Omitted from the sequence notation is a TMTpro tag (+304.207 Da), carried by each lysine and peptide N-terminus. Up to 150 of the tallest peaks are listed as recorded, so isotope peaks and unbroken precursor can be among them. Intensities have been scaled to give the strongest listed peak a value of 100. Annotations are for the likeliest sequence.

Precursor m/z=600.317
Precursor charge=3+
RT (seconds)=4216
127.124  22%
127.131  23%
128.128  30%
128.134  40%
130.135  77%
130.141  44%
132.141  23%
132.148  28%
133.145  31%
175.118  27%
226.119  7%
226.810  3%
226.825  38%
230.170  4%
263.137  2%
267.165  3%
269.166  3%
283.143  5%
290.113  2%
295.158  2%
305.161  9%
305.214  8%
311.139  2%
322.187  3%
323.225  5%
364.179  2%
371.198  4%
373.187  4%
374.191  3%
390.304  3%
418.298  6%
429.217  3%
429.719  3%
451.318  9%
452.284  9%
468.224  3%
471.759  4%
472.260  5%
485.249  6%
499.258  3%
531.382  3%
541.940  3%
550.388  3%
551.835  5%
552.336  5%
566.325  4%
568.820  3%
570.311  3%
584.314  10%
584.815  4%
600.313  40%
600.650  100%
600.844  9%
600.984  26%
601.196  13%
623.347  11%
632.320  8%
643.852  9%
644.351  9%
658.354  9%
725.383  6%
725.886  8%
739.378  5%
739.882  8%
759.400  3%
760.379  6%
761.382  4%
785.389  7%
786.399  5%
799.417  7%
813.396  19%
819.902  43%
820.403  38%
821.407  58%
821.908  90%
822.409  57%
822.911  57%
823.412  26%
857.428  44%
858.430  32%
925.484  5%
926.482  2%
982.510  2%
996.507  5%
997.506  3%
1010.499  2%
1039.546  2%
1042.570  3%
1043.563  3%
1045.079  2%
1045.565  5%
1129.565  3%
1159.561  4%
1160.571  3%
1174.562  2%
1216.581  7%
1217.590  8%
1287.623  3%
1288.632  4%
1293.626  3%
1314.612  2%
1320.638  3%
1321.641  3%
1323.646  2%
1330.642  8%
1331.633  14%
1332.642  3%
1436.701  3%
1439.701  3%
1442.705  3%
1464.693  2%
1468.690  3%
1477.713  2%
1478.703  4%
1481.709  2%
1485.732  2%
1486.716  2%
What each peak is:
y_1 +R: 175.118
y_2 +F: 322.187
y_3 +Y: 485.249
y_4 +F: 632.320
y_5 +Q: 760.379
y_6 +P: 857.428
y_6^2: 429.217
b_1 +F: 452.284
b_2 +N: 566.325
b_3 +G: 623.347
b_5^2 +YR: 471.759
b_7^2 +PQ: 584.314
b_9^2 +FY: 739.378
y_2-17: 305.161
y_3-17: 468.224
y_7-17: 996.507
y_8-17: 1159.561
y_9-17: 1216.581
y_10-17: 1330.642
b_5-17: 925.484
precursor^3: 600.313
int PQF: 373.187
intact tag: 305.214
tag reporter: 127.124
tag reporter: 127.131
tag reporter: 128.128
tag reporter: 128.134
tag reporter: 130.135
tag reporter: 130.141
tag reporter: 132.141
tag reporter: 132.148
tag reporter: 133.145
y_6^2 13C: 429.719
b_5^2 13C: 472.260
b_7^2 13C: 584.815
b_9^2 13C: 739.882
y_5 13C: 761.382
y_6 13C: 858.430
b_5-17 13C: 926.482
y_7-17 13C: 997.506
y_8-17 13C: 1160.571
y_9-17 13C: 1217.590
Best hit: FNGYRPQFYFR
Match confidence: confident, 99%
Theoretical neutral mass: 1797.9276 Da | Matched intensity: 43% | Bond coverage: 9 of 10 | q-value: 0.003 | Neutral mass: 1797.929 Da | Specificity: one end was not made by the enzyme

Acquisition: For digestion, trypsin was used. Instrument | Orbitrap Fusion Lumos.